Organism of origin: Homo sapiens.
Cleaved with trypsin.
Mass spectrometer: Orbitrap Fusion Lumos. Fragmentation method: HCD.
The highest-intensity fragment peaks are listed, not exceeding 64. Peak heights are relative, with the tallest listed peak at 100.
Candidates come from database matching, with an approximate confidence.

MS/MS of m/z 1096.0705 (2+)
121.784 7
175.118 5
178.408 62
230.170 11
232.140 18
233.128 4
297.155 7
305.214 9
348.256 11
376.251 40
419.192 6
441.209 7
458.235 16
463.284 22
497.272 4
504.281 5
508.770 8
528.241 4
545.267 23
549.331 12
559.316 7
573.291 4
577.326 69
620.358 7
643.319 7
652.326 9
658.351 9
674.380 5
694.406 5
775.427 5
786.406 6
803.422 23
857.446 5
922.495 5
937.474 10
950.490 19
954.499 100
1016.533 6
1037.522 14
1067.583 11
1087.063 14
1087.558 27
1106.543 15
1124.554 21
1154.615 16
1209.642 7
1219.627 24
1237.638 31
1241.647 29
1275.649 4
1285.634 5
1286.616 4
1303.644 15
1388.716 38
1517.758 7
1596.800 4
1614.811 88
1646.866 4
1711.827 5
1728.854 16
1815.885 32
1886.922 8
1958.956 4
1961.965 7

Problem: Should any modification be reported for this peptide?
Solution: Yes, it carries a TMTpro tag on the N-terminus.

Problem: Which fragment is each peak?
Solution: y1 +R at 175.118, y2 +G at 232.140, y4 +PE at 458.235, y5 +S at 545.267, y6 +I at 658.351, y7 +Q at 786.406, y8 +A at 857.446, y9 +P at 954.499, y10 +I at 1067.583, y11 +S at 1154.615, y12 +S at 1241.647, y13 +F at 1388.716, y14 +E at 1517.758, y15 +P at 1614.811, y16 +N at 1728.854, y17 +S at 1815.885, b1 +[TMTpro]-A at 376.251, b2 +S at 463.284, b3 +N at 577.326, b4 +P at 674.380, b5 +E at 803.422, b6 +F at 950.490, b7 +S at 1037.522, b8 +S at 1124.554, b9 +I at 1237.638, b13 at 1646.866, y4-NH3 at 441.209, y5-NH3 at 528.241, y9-NH3 at 937.474, y15-H2O at 1596.800, y16-NH3 at 1711.827, b3-H2O at 559.316, b8-H2O at 1106.543, b9-H2O at 1219.627, a1 at 348.256, a3 at 549.331, a5 at 775.427, a6 at 922.495, a9 at 1209.642, parent-H2O²⁺ at 1087.063, parent-NH3²⁺ at 1087.558, int PAQ at 297.155, int PAQIS at 497.272, whole tag at 305.214

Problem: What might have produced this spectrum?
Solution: [TMTpro]-ASNPEFSSIPAQISPEGR
Confidence: very strong, 99%

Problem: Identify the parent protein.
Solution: Talin-1 (TLN1, Q9Y490), residues 1576 to 1593.

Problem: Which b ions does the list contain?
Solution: b1, b2, b3, b4, b5, b6, b7, b8, b9 and b13.

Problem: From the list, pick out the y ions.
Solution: y1, y2, y4, y5, y6, y7, y8, y9, y10, y11, y12, y13, y14, y15, y16 and y17.

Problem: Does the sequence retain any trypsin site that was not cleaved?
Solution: The peptide contains none.